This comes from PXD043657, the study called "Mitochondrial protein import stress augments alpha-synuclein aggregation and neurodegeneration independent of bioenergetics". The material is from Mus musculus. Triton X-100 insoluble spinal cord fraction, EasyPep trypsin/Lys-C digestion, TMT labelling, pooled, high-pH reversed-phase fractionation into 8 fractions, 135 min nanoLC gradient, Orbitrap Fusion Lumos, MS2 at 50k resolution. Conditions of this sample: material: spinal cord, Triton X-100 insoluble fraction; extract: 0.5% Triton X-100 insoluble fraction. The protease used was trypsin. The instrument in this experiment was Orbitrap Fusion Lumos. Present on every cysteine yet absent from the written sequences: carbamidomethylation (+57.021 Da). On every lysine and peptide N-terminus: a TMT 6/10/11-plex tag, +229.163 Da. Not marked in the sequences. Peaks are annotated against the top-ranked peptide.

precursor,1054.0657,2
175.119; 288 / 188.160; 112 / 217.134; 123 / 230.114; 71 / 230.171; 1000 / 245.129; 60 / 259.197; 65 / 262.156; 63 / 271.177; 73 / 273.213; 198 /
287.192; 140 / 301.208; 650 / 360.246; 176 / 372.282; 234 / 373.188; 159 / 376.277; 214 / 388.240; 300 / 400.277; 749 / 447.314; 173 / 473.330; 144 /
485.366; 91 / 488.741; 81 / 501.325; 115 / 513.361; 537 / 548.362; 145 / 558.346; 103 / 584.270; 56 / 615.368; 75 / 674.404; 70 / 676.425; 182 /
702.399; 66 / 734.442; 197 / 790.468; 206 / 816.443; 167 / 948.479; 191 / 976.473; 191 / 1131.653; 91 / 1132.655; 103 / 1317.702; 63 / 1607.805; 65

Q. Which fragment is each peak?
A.
y1: 175.119
whole tag: 230.171
a1: 259.197
y2-NH3: 271.177
b1: 287.192
a2: 360.246
internal PFQ: 373.188
b2: 388.240
a3: 473.330
b3: 501.325
b4: 558.346
b5: 615.368
a6: 674.404
b6: 702.399
b7: 816.443
a8: 948.479
b8: 976.473
y10: 1131.653
y10 isotope: 1132.655

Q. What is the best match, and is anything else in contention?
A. GTLGGSNCPFQTTVAVLR
ID confidence: 99%

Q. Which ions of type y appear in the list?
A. y1 and y10.

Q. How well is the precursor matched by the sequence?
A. The m/z should be 1054.0620 in theory, so the error is +3.5 ppm.

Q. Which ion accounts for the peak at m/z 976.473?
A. m/z 976.473 is identified as b8, representing the first 8 residues (GTLGGSNC), charge 1+.